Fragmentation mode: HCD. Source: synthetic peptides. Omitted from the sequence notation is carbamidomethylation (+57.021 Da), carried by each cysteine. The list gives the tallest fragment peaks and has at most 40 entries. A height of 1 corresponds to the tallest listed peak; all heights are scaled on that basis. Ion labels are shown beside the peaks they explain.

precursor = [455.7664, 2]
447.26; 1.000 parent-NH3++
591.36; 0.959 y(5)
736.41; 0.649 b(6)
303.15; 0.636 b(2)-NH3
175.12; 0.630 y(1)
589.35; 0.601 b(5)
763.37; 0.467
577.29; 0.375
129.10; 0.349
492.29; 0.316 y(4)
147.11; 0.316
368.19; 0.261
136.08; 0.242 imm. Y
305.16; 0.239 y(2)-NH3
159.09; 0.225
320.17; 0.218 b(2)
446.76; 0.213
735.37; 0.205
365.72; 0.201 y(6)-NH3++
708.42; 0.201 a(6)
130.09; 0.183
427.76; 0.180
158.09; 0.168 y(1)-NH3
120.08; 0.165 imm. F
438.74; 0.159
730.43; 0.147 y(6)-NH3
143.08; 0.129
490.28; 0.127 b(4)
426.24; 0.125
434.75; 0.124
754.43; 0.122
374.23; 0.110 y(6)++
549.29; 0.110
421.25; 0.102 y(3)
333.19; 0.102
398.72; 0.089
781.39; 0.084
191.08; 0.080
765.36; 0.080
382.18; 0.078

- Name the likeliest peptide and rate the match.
  YRVAVFR
P(correct): 99%

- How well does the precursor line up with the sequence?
  The mass error is -0.2 ppm, as the calculated m/z is 455.7665.